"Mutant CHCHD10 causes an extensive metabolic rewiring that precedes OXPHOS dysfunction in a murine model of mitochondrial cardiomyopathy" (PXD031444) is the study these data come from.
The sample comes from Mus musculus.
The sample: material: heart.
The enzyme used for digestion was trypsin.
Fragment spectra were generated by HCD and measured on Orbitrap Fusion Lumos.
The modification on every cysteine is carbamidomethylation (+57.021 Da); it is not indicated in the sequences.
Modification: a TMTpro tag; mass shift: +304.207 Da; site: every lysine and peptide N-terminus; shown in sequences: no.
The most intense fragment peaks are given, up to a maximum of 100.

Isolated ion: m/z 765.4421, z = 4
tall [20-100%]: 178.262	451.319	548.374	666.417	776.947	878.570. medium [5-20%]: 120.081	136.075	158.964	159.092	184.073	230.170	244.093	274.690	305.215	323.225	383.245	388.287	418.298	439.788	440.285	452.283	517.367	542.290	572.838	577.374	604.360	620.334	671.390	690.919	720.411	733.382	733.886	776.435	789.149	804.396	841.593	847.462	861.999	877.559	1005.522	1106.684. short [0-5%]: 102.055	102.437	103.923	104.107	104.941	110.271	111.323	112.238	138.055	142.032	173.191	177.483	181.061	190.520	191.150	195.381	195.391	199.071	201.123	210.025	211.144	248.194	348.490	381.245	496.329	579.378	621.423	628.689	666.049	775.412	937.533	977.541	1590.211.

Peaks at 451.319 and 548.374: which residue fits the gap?
The peaks are 97.055 apart, matching proline (P) with residue mass 97.053.

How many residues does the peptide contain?
The peptide is 20 residues long.

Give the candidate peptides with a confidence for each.
FTLVLLDTEGLGDVEKGDPK (prob. 0.99)

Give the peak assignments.
548.374 -> y2; 451.319 -> y1; 878.570 -> b5; 666.417 -> b3; 776.947 -> y9^2; 305.215 -> whole tag; 274.690 -> y2^2; 120.081 -> imm F; 1106.684 -> b7; 861.999 -> y11^2; 690.919 -> y7^2; 452.283 -> b1; 102.055 -> imm E

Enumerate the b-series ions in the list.
b1, b3, b5 and b7.